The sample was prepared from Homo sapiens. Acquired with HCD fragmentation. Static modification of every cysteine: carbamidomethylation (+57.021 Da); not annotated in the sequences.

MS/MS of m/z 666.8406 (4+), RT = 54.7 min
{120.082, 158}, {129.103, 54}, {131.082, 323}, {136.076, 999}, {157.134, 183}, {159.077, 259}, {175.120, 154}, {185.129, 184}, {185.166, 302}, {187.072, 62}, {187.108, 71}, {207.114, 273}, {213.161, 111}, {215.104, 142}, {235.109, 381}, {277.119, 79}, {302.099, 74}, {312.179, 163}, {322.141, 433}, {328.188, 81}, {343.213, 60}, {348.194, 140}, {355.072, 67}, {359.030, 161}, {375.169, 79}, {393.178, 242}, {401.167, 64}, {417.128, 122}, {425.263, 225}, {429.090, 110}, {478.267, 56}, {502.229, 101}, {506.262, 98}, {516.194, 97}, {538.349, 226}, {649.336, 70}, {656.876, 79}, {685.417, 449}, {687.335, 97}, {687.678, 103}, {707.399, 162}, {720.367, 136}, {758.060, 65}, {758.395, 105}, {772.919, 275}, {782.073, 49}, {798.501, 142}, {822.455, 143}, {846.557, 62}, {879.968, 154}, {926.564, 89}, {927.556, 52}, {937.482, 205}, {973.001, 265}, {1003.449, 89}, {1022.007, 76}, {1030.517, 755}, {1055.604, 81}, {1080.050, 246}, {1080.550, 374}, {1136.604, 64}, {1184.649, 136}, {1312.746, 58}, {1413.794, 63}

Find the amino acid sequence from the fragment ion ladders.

A neutral mass of 2663.333 Da follows from the precursor at m/z 666.8406 with charge 4+.

y ions read from the C-terminal end; the starting point is water plus a proton (19.018):
y1 175.120: +156.102 = R
y2 312.179: +137.059 = H
y3 425.263: +113.084 = L/I
y4 538.349: +113.086 = L/I
y5 685.417: +147.068 = F
y6 798.501: +113.084 = L/I
y7 926.564: +128.063 = Q
y8 1055.604: +129.040 = E
y9 1184.649: +129.045 = E
y10 1312.746: +128.097 = K
y11 1413.794: +101.048 = T
Subtract the last y ion from the whole peptide (MH+): 1250.55 = a gap (residues unknown)

b series read N-terminus first; origin at a proton (1.007):
b2 159.077: +158.070 = perhaps A + S, or G + T (order unknown)
b3 322.141: +163.064 = Y
b4 393.178: +71.037 = A
b5 506.262: +113.084 = L/I
b7 720.367: +214.105 = perhaps D + V (order unknown)

Joining the ladders at b 720.367 and y 1413.794: 531.19 = a gap (residues unknown)

Result: <158.070>YAL<214.105><531.19>TKEEQLFLLHR, incomplete where a mass is shown. Any L could be I.

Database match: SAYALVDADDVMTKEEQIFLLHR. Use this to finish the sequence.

The gap of 158.070 is SA, calculated 158.069.
The gap of 214.105 is VD, calculated 214.095.
The gap of 531.19 is ADDVM, calculated 531.200.
Total: 2663.327 Da calculated, 2663.333 Da from the precursor.

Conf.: 99%
Fragment matches:
y1: 175.120
y2: 312.179
y3: 425.263
y4: 538.349
y5: 685.417
y5++: 343.213
y6: 798.501
y7: 926.564
y8: 1055.604
y9: 1184.649
y10: 1312.746
y10++: 656.876
y11: 1413.794
y11++: 707.399
y12++: 772.919
y13++: 822.455
y14++: 879.968
y15++: 937.482
y16++: 973.001
y17++: 1030.517
y18++: 1080.050
y19+++: 758.060
b2: 159.077
b3: 322.141
b4: 393.178
b5: 506.262
b7: 720.367
y17-NH3++: 1022.007
b4-H2O: 375.169
b10-H2O: 1003.449
a2: 131.082
a5: 478.267
int AL-CO: 157.134
int AL: 185.129
int LV-CO: 185.166
int DA: 187.072
int VD-CO: 187.108
int AY-CO: 207.114
int LV: 213.161
int VD: 215.104
int AY: 235.109
int DAD: 302.099
int LVD: 328.188
int YAL: 348.194
int VDAD: 401.167
int DADD: 417.128
immonium F: 120.082
immonium Y: 136.076
y19+++ M+1: 758.395
y18++ M+1: 1080.550